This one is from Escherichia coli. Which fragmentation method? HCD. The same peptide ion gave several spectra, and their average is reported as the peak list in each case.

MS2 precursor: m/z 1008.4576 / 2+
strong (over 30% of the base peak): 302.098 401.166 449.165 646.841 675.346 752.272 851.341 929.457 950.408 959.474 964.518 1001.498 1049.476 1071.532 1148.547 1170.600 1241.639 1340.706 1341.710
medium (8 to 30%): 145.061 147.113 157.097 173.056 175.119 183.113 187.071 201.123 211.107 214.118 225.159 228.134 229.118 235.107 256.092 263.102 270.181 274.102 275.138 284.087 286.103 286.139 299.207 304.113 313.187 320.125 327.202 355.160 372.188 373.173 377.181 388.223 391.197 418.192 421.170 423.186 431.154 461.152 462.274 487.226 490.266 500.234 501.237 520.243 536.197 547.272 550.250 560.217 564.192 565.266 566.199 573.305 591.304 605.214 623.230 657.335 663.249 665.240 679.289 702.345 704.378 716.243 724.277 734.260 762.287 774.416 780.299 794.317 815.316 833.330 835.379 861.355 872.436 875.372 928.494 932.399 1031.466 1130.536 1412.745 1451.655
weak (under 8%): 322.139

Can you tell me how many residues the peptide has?
Its length is 19 residues.

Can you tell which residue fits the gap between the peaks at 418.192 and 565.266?
Observed difference: 147.074. Matching residue: phenylalanine (F). Residue mass: 147.068.

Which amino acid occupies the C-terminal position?
V = valine.

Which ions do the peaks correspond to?
b2 (157.10); y2-H2O (229.12); b3 (270.18); int. STD-H2O (286.10); y3-H2O (286.14); a4 (299.21); int. STD (304.11); int. GYT (322.14); b4 (327.20); y4-NH3 (401.17); y4 (418.19); int. TEDD (461.15); a5 (462.27); b5 (490.27); y5 (565.27); b6-H2O (573.31); b7-H2O (702.35); b8 (835.38); y8-NH3 (851.34); b9-H2O (932.40); b9 (950.41); b10-H2O (1031.47); b10 (1049.48); b11-H2O (1130.54); b11 (1148.55); b14 (1451.66)

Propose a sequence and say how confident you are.
1. GVLGYTEDDVVSTDFNGEV, 99%

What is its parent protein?
Glyceraldehyde-3-phosphate dehydrogenase A (gapA, P0A9B2), residues 270 to 288.

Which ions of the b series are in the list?
b2, b3, b4, b5, b8, b9, b10, b11 and b14.

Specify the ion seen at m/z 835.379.
The m/z 835.379 peak is b8, meaning the first 8 residues (GVLGYTED), charge 1+.

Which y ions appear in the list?
y4 and y5.